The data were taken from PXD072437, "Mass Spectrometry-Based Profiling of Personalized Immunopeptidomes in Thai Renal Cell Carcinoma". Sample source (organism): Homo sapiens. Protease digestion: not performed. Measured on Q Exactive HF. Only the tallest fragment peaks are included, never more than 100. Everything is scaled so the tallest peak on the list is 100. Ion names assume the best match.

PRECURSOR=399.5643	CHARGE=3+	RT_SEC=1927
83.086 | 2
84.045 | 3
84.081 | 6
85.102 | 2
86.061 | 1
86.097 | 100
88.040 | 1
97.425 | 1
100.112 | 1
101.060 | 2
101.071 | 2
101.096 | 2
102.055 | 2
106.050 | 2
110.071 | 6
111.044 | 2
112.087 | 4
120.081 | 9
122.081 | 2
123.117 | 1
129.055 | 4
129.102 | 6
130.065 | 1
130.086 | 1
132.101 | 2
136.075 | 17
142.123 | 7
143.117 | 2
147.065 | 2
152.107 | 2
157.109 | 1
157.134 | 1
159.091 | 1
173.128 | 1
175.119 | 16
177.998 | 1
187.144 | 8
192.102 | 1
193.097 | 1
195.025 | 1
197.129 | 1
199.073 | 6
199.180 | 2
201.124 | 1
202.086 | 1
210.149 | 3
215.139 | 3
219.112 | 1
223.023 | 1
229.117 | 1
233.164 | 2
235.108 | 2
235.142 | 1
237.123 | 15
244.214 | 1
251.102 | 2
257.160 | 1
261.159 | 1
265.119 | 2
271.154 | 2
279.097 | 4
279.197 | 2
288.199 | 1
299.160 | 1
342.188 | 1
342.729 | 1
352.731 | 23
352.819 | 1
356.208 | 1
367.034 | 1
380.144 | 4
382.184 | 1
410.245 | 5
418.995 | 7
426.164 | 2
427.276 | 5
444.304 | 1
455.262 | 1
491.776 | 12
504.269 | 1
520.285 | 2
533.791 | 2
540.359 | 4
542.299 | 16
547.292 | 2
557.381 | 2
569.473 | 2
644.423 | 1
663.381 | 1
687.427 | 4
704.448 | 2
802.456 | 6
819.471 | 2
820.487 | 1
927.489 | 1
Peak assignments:
* 175.119 = y1+
* 444.304 = y3+
* 557.381 = y4+
* 279.197 = y4++
* 704.448 = y5+
* 352.731 = y5++
* 410.245 = y6++
* 491.776 = y7++
* 542.299 = y8++
* 215.139 = b2+
* 157.109 = y1-H2O+
* 427.276 = y3-NH3+
* 540.359 = y4-NH3+
* 687.427 = y5-NH3+
* 802.456 = y6-NH3+
* 533.791 = y8-NH3++
* 197.129 = b2-H2O+
* 187.144 = a2+
* 233.164 = internal FI-CO
* 237.123 = internal TY-CO
* 251.102 = internal YD-CO
* 261.159 = internal FI
* 265.119 = internal TY
* 279.097 = internal YD
* 380.144 = internal TYD
* 426.164 = internal YDF
* 86.097 = L/I immonium
* 88.040 = D immonium
* 112.087 = R-NH3 immonium
* 120.081 = F immonium
* 136.075 = Y immonium
Best candidate: ITYDFIIRR (confidence 99%)
Modified residues: none; Formula: C56H89N15O14; Calculated mass: 1195.6713 Da; Precursor error: -0.2 ppm; Intensity explained: 68%; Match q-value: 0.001; From protein: Neuronal acetylcholine receptor subunit beta-2 (CHRNB2, P17787); Residues: 224-232; Species: Homo sapiens